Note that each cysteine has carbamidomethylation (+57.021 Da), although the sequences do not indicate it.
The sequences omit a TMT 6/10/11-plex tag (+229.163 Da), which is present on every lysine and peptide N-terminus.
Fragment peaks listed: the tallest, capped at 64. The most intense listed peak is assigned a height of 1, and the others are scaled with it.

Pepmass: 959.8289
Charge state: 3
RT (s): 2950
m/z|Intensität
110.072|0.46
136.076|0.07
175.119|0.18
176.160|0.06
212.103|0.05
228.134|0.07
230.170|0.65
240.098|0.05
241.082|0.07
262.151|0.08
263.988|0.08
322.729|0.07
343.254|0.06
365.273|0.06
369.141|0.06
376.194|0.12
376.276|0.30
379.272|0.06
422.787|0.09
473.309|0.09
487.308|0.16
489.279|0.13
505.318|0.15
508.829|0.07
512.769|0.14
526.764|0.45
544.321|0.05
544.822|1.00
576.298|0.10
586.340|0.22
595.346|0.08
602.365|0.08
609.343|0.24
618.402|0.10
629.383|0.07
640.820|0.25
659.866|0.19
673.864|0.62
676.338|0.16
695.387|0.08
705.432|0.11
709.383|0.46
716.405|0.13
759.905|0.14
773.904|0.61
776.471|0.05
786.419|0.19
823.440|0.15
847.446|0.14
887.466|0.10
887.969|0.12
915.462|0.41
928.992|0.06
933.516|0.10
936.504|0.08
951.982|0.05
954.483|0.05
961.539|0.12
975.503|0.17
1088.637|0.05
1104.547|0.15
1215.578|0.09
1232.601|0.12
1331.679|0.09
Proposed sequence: GKLSEDEEAEVQEQMNLLNSR
Confidence in the match: 99%
Modifications: only the fixed ones
Bond coverage: 19 of 20
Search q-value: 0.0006
Source protein: Dystrophin (Dmd, P11531)
Location: 412-432
Organism: Mus musculus
Precursor neutral mass: 2876.465 Da
Peaks accounted for: {"y1": 175.119, "internal VQ": 228.134, "intact tag": 230.170, "y2": 262.151, "b2^2": 322.729, "y3": 376.194, "b3^2": 379.272, "b4^2": 422.787, "b5^2": 487.308, "y4": 489.279, "b6^2": 544.822, "y5": 602.365, "b7^2": 609.343, "b8^2": 673.864, "b9^2": 709.383, "y6": 716.405, "b10^2": 773.904, "b11^2": 823.440, "y7": 847.446, "b12^2": 887.466, "b12^2 iso1": 887.969, "b13^2": 951.982, "y8": 975.503, "b6": 1088.637, "y9": 1104.547, "y10-NH3": 1215.578, "y10": 1232.601, "y11": 1331.679}

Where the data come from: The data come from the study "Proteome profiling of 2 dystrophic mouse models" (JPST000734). The analysed material came from Mus musculus. The sample: strain: C57BL/6 background; material: tibialis anterior muscle; health: mixed: healthy and Duchenne muscular dystrophy models; time: 16 weeks of age; multiplexed genotypes: wild type, mdx, mdx52 (3 mice each); fraction: IEF fraction 31. Digestion enzyme: trypsin. Mass spectrometer: Q Exactive. Fragmentation method: HCD.